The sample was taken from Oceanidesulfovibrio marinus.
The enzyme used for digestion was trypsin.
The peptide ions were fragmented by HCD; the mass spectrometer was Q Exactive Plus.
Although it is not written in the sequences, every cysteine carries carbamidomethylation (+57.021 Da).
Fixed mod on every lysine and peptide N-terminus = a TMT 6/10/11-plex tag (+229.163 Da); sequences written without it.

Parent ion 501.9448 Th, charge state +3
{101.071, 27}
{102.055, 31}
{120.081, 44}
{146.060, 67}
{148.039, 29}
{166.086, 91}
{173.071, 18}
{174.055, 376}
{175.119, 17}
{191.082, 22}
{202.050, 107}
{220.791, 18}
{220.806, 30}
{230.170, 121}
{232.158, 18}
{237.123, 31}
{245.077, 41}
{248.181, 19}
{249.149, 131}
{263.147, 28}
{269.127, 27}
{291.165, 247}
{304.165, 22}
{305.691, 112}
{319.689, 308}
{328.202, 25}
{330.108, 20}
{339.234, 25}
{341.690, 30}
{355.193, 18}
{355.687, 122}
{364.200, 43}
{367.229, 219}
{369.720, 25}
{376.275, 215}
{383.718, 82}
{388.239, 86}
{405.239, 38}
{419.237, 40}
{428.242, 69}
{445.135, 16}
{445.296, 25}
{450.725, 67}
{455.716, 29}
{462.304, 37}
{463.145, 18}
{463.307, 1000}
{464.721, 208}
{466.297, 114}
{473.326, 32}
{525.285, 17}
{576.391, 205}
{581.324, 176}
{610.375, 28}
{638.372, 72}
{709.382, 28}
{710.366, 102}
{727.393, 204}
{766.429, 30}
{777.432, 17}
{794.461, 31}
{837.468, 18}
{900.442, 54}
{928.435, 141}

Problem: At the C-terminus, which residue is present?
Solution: It is lysine (K).

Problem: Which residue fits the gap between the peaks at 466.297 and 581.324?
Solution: The spacing of 115.027 matches aspartate (D), whose residue mass is 115.027.

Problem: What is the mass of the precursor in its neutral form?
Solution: Multiplying (m/z − 1.00728) by 3 gives a neutral mass of 1502.813 Da.

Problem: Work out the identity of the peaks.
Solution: 463.307 (y2); 291.165 (b3++); 367.229 (b1); 376.275 (y1); 464.721 (b5++); 576.391 (y3); 581.324 (b3); 928.435 (b5); 355.687 (b4++); 230.170 (tag ion); 466.297 (b2); 710.366 (b4); 900.442 (a5); 245.077 (int. DE); 102.055 (imm E); 794.461 (y4); 455.716 (b5-H2O++); 339.234 (a1); 445.296 (y2-H2O); 232.158 (y2++); 463.145 (int. DEW(diox)); 777.432 (y4-NH3); 445.135 (int. DEW(diox)-H2O)

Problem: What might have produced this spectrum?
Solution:
- HVDEW(diox)ISK - strong, 90%

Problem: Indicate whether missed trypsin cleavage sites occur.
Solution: No, none.